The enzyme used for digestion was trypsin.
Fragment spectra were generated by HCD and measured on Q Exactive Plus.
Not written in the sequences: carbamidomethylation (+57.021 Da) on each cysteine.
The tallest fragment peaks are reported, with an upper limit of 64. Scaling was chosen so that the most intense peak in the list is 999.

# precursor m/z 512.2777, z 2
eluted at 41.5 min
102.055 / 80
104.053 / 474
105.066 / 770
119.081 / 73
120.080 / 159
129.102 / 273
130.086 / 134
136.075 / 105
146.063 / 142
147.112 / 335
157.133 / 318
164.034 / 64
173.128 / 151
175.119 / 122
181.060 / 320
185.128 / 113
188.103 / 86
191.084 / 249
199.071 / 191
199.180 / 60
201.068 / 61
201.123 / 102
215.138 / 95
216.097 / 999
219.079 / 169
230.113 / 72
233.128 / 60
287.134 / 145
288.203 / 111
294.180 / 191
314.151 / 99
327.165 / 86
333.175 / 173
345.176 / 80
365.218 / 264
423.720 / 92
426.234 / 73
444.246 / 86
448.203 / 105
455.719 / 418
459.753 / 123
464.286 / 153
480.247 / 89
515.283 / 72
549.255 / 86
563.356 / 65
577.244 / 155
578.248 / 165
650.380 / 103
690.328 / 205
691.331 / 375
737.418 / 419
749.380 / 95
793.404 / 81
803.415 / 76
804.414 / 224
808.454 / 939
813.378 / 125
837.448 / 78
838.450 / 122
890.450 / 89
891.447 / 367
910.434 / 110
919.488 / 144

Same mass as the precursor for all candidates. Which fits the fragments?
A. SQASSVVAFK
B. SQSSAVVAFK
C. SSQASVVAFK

The answer is A. Totals of matched b and y ions: 10 for A, 7 for B and 6 for C.

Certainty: 0.99
Explained peaks: 216.097 -> b2; 808.454 -> y8; 737.418 -> y7; 147.112 -> y1; 129.102 -> y1-H2O; 365.218 -> y3; 294.180 -> y2; 199.071 -> b2-NH3; 120.080 -> immonium F; 464.286 -> y4; 287.134 -> b3; 919.488 -> y9-NH3; 130.086 -> y1-NH3; 459.753 -> y9-H2O++; 650.380 -> y6; 188.103 -> a2; 345.176 -> internal ASSV; 563.356 -> y5
Further peaks fit a co-eluting peptide: MSIIEDGEK/2 at m/z 511.25, with 219.079 -> b2; 333.175 -> y3; 448.203 -> y4; 577.244 -> y5; 690.328 -> y6; 803.415 -> y7; 890.450 -> y8